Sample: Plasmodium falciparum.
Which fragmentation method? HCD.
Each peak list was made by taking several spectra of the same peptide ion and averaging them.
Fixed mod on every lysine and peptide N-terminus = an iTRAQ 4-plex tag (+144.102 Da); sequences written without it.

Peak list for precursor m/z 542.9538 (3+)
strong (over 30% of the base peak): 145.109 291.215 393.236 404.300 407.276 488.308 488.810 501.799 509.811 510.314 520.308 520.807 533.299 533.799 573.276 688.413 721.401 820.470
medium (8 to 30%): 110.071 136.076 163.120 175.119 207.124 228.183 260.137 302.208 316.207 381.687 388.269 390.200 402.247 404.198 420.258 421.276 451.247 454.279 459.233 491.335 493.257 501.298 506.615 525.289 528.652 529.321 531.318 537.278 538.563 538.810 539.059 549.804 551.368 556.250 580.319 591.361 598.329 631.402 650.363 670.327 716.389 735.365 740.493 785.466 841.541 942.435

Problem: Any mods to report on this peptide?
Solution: Modifications to report: none.

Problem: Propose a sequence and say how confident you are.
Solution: QADNPHVALYQAR
Confidence: confident, 99%

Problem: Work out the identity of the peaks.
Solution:
* 175.12 = y1
* 537.28 = y4
* 650.36 = y5
* 721.40 = y6
* 820.47 = y7
* 459.23 = b3
* 573.28 = b4
* 670.33 = b5
* 404.20 = b6++
* 556.25 = b4-NH3
* 316.21 = a2
* 110.07 = imm. H
* 136.08 = imm. Y
* 145.11 = tag ion

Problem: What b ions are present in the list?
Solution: b3, b4, b5 and b6.

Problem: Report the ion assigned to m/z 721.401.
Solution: The ion observed at m/z 721.401 is y6. It represents the last 6 residues (ALYQAR), charge 1+.

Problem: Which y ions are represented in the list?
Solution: y1, y4, y5, y6 and y7.